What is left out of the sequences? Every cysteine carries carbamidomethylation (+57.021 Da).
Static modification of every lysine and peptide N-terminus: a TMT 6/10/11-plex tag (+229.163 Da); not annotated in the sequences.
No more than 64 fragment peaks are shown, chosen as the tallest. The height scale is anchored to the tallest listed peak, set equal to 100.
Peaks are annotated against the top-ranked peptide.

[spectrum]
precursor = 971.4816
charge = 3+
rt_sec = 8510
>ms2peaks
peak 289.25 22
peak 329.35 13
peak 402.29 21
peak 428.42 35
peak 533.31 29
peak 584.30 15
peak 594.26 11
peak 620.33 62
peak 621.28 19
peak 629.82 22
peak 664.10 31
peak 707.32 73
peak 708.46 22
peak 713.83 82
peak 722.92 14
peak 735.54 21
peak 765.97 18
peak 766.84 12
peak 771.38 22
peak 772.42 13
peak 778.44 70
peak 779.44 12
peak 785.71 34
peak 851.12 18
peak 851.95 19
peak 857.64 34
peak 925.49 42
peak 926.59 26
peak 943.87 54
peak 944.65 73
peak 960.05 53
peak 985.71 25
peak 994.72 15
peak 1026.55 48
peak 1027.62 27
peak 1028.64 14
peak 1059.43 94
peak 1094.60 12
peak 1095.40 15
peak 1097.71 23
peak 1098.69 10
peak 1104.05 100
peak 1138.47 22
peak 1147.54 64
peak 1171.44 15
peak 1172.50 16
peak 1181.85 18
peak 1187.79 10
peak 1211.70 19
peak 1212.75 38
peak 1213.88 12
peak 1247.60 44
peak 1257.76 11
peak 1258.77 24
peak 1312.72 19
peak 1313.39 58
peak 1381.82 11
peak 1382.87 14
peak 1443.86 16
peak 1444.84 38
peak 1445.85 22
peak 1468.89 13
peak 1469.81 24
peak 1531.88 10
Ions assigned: {"289.25": "y2", "329.35": "b1", "402.29": "y3", "428.42": "b2", "533.31": "y4", "620.33": "y5", "621.28": "y5 isotope", "707.32": "y6", "708.46": "y6 isotope", "722.92": "b12 2+", "778.44": "y7", "779.44": "y7 isotope", "925.49": "y8", "926.59": "y8 isotope", "943.87": "b17 2+ or y18 2+", "985.71": "b18-H2O 2+", "994.72": "b18 2+", "1026.55": "y9", "1094.60": "b20-H2O 2+", "1097.71": "y10", "1098.69": "y10 isotope", "1147.54": "b21 2+", "1181.85": "b22-H2O 2+", "1211.70": "y11", "1258.77": "b10", "1312.72": "b24 2+", "1381.82": "y13", "1444.84": "b12", "1445.85": "b12 isotope", "1468.89": "y14", "1531.88": "b13"}
Best candidate: VVGPN[Deamidated]CLGCASVSGLNATFASSMINR
Confidence: 90%
Mods: deamidation on N5; Formula: C119[13C]4H203N34[15N]O40S3; Theoretical neutral mass: 2911.4193 Da; Matched intensity: 47%; Cleavages seen: 15 of 25; Precursor neutral mass: 2911.423 Da

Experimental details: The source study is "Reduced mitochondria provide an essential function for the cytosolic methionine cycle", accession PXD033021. Sample species: Paratrimastix pyriformis. Sample details: material: cells; tmt channels: differential centrifugation subcellular fractions (LOPIT). Peptides were produced with trypsin as the protease. Mass spectrometer: Orbitrap Fusion. Fragmentation method: CID. MS2 resolution: low (0.5 m/z tolerance).